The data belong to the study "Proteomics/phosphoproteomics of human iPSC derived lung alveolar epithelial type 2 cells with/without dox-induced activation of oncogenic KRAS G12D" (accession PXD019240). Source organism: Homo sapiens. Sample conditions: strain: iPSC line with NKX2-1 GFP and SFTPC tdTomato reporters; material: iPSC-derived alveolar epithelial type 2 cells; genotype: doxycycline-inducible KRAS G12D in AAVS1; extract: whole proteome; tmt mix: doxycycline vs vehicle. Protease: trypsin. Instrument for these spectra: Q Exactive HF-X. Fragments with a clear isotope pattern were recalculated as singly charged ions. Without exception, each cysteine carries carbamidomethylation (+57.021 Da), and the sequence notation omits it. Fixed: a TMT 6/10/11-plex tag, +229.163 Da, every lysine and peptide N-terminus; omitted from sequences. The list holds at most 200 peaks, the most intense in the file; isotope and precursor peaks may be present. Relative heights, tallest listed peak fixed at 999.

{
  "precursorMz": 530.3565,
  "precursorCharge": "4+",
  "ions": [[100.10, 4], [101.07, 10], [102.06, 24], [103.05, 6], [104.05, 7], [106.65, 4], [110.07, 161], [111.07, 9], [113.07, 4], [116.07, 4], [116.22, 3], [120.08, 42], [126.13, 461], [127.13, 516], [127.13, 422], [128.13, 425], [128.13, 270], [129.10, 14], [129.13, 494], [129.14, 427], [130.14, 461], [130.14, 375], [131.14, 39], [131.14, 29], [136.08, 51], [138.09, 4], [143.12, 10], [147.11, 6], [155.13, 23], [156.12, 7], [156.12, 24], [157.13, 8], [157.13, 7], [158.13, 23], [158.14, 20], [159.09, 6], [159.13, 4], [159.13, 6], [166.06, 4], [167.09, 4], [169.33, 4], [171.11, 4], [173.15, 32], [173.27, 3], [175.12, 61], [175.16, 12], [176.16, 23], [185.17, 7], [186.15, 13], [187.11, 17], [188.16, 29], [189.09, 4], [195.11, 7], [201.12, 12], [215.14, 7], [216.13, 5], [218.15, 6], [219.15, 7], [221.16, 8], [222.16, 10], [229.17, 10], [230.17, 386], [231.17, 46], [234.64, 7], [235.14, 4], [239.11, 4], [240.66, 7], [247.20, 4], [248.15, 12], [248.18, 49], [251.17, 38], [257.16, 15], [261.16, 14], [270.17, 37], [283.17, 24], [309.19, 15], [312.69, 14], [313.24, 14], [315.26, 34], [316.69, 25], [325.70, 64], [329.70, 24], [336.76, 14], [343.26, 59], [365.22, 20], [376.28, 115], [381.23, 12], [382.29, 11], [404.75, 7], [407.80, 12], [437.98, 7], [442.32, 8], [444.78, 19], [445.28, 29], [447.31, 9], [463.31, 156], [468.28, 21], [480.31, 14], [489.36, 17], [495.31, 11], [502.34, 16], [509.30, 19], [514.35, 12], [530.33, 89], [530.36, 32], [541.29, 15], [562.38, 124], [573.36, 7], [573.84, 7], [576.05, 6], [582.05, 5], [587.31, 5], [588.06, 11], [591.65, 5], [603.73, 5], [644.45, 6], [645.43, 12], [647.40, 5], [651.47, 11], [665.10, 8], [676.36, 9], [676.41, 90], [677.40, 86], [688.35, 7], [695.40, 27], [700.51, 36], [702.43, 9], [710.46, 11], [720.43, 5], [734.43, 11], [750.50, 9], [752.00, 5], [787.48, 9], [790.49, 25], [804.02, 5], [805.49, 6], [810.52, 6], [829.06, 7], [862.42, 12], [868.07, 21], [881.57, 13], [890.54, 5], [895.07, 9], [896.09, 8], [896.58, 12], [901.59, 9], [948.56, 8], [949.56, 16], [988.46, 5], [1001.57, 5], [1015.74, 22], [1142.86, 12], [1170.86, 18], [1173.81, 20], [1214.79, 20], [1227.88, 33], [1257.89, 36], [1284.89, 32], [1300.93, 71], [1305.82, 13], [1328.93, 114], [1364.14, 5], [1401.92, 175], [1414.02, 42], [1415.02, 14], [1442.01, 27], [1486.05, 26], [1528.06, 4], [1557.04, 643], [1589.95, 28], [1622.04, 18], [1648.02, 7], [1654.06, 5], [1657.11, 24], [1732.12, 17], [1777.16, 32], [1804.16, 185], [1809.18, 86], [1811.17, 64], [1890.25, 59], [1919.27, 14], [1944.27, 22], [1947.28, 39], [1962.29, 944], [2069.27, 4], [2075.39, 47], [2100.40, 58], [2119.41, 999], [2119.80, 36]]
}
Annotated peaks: 126.13 [reporter]; 127.13 [reporter]; 127.13 [reporter]; 128.13 [reporter]; 128.13 [reporter]; 129.13 [reporter]; 129.14 [reporter]; 130.14 [reporter]; 130.14 [reporter]; 131.14 [reporter]; 131.14 [reporter]; 230.17 [whole tag]; 231.17 [whole tag+i]; 315.26 [a1]; 343.26 [b1]; 376.28 [y1]; 463.31 [y2]; 562.38 [y3]; 700.51 [b2]; 790.49 [y5]; 948.56 [y7]; 1142.86 [a4]; 1170.86 [b4]; 1227.88 [b5]; 1300.93 [a6]; 1305.82 [y8]; 1328.93 [b6]; 1414.02 [a7]; 1415.02 [a7+i]; 1442.01 [b7]; 1557.04 [b8]
ID: IKLKGTIDVSK
Match probability: 0.99
Mods: only the fixed ones | Chemical formula: C86[13C]16H180N18[15N]4O24 | Calculated mass: 2117.3959 Da | Mass error: +0.5 ppm | Share of listed intensity explained: 54% | Bond coverage: 10 of 10 | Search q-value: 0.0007 | Taxon: Homo sapiens | Precursor neutral mass: 2117.397 Da